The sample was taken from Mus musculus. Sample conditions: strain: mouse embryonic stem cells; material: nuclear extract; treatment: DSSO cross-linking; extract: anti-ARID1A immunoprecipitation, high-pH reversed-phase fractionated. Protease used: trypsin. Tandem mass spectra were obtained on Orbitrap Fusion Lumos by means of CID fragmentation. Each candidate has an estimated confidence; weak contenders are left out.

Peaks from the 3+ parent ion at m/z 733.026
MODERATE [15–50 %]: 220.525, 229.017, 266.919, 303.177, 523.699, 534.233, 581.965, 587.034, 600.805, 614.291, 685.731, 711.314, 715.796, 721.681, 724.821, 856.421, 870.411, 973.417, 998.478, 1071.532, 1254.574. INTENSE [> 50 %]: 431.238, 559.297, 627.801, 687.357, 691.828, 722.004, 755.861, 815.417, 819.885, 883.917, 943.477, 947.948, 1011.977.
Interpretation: YPPQQQQQQQQQQQQQR
Probability correct: 0.99
Modified residues: none; Chemical formula: C90H141N33O32; Share of listed intensity explained: 36%; Backbone bonds with an ion: 11 of 16; Order not shown by the fragments: Y1-Q4, Q16-R17
Fragment matches:
mz,ion
303.177,y2+
431.238,y3+
559.297,y4+
614.291,b5+
687.357,y5+
815.417,y6+
856.421,y13++
870.411,b7+
943.477,y7+
998.478,b8+
1071.532,y8+
1254.574,b10+